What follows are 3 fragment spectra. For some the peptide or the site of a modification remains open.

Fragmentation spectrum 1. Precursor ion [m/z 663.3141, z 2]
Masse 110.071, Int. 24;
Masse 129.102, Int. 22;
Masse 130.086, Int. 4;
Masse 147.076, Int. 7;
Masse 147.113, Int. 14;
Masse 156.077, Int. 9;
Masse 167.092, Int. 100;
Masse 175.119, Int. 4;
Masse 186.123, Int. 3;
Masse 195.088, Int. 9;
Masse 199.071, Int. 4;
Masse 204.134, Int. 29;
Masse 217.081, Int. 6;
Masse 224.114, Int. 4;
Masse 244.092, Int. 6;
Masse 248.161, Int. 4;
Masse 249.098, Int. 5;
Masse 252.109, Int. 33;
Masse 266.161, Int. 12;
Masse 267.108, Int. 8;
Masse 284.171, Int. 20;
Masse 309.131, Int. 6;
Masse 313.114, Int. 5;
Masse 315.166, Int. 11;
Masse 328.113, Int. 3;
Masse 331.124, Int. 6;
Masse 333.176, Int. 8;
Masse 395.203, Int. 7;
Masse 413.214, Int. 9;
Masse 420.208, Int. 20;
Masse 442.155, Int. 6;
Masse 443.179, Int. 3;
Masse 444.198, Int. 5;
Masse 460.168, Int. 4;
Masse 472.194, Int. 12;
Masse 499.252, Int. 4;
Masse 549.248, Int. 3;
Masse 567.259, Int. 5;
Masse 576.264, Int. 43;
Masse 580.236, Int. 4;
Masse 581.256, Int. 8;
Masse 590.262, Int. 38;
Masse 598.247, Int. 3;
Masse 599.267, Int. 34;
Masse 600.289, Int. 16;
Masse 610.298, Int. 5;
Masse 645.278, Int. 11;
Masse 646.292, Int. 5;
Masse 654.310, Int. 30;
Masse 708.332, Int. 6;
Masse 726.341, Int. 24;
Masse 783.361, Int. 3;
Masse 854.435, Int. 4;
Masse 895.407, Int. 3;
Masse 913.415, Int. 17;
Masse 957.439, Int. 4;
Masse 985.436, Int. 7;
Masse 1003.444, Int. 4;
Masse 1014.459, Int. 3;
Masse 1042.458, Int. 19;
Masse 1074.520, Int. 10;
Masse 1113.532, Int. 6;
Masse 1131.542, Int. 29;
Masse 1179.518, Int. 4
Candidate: H[Carbamidomethyl]GGYKPTDEHK
Probability: 45%
Close rivals: [Carbamidomethyl]-HGGYKPTDEHK (confidence 45%)
Peak assignments under the best match: 110.071 is H immonium; 129.102 is y(1)-H2O; 130.086 is y(1)-NH3; 147.113 is y(1); 167.092 is a(1); 199.071 is TD-H2O internal; 217.081 is TD internal; 224.114 is a(2); 249.098 is EH-H2O internal; 252.109 is b(2); 266.161 is y(2)-H2O; 267.108 is EH internal; 284.171 is y(2); 309.131 is b(3); 395.203 is y(3)-H2O; 413.214 is y(3); 443.179 is PTDE internal; 444.198 is a(4); 472.194 is b(4); 580.236 is PTDEH internal; 581.256 is b(10)-H2O++; 590.262 is b(10)++; 600.289 is b(5); 654.310 is prec-H2O++; 708.332 is y(6)-H2O; 726.341 is y(6); 854.435 is y(7); 895.407 is b(8)-H2O; 913.415 is b(8); 1014.459 is a(9); 1042.458 is b(9); 1074.520 is y(9); 1113.532 is y(10)-H2O; 1131.542 is y(10); 1179.518 is b(10)

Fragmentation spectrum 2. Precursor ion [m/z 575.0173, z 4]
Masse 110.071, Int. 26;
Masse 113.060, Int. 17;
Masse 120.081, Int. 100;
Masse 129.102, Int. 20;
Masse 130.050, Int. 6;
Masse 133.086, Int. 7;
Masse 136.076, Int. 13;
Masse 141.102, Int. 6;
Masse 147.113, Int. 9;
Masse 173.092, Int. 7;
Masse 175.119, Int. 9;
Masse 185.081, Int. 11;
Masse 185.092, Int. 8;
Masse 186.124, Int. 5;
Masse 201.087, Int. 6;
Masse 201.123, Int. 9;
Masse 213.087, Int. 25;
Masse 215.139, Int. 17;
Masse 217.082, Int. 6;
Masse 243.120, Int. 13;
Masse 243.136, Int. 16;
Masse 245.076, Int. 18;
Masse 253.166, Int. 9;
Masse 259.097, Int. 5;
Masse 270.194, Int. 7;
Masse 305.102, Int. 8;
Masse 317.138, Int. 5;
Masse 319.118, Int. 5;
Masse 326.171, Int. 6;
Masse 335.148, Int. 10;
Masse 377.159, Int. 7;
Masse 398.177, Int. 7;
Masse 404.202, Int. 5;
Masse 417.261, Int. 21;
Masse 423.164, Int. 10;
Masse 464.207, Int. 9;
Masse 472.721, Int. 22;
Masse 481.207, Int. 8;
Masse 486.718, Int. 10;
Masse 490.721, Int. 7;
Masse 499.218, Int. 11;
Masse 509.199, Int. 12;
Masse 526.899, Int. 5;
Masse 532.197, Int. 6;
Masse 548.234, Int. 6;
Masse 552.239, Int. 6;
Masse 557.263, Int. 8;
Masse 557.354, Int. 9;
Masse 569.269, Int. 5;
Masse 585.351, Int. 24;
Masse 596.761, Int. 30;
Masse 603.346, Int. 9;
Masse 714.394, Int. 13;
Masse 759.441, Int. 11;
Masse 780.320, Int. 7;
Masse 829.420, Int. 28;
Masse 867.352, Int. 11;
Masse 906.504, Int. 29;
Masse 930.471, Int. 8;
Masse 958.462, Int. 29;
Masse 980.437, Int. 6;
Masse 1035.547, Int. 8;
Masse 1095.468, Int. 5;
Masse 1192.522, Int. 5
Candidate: LRFPAEDEFPDLSGHNNHMA
Probability: 99%
Close rivals: n/a
Theoretical neutral mass: 2296.0331 Da; Intensity explained: 55%; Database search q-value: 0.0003
Peak assignments: 110.071 is H immonium; 120.081 is F immonium; 173.092 is AE-CO internal; 185.092 is PD-CO internal; 201.087 is AE internal; 201.123 is LS internal; 213.087 is PD internal; 217.082 is ED-CO internal; 245.076 is ED internal; 253.166 is b(2)-NH3; 270.194 is b(2); 326.171 is PDL internal; 398.177 is y(11)+++; 417.261 is b(3); 490.721 is y(9)++; 548.234 is y(10)++; 557.354 is a(5); 585.351 is b(5); 596.761 is y(11)++; 714.394 is b(6); 780.320 is y(7); 829.420 is b(7); 867.352 is y(8); 930.471 is a(8); 958.462 is b(8); 980.437 is y(9); 1095.468 is y(10); 1192.522 is y(11)

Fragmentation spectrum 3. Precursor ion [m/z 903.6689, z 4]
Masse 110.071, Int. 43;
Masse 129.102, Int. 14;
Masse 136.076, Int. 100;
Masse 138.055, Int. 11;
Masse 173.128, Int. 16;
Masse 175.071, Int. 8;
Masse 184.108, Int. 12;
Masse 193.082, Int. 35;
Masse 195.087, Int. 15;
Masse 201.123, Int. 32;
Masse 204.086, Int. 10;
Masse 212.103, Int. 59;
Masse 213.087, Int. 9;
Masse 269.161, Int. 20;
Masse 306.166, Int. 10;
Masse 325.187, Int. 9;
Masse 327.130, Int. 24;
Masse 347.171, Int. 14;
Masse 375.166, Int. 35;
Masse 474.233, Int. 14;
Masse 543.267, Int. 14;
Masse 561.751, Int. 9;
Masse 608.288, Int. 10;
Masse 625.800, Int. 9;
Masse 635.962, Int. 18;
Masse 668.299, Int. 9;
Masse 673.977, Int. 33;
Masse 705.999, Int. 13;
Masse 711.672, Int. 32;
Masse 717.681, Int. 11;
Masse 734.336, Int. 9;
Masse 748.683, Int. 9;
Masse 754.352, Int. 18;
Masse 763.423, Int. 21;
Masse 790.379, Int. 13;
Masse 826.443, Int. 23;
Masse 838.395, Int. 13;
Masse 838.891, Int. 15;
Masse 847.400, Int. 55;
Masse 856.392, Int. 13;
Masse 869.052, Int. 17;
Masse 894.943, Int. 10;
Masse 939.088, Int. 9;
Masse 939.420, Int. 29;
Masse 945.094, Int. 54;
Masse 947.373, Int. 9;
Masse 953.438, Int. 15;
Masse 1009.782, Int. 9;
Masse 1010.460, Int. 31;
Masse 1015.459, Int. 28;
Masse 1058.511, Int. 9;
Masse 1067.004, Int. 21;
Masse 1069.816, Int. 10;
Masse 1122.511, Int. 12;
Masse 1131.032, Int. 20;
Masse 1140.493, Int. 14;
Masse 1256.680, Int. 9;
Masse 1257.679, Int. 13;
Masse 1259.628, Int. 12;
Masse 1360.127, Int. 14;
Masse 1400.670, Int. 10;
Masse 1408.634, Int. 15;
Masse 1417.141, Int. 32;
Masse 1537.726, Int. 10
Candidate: HGGYKPTDEHKTDLNPDNLQGGDDLDPNYVLSS
Probability: 99%
Close rivals: n/a
Theoretical neutral mass: 3610.6448 Da; Intensity explained: 72%; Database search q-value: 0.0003
Peak assignments: 110.071 is H immonium; 136.076 is Y immonium; 173.128 is LS-CO internal; 175.071 is y(2)-H2O; 184.108 is NP-CO internal; 193.082 is y(2); 195.087 is b(2); 201.123 is LS internal; 212.103 is NP internal; 213.087 is PD internal; 306.166 is y(3); 325.187 is LNP internal; 327.130 is NPD internal; 375.166 is PNY internal; 474.233 is PNYV internal; 543.267 is b(5); 561.751 is b(10)++; 625.800 is b(11)++; 635.962 is b(17)+++; 673.977 is b(18)+++; 711.672 is b(19)+++; 754.352 is b(20)+++; 790.379 is b(14)++; 838.891 is b(15)-NH3++; 847.400 is b(15)++; 856.392 is b(8); 869.052 is b(24)+++; 945.094 is b(26)+++; 953.438 is b(17)++; 1010.460 is b(18)++; 1015.459 is b(28)+++; 1067.004 is b(19)++; 1069.816 is b(29)+++; 1131.032 is b(20)++; 1408.634 is b(26)-NH3++; 1417.141 is b(26)++

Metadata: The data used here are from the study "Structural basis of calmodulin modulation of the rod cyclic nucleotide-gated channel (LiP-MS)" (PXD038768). Sample origin: Bos taurus. Enzymatic digestion was performed using trypsin. The fragmentation method was HCD, and the measurements were made on Orbitrap Exploris 480.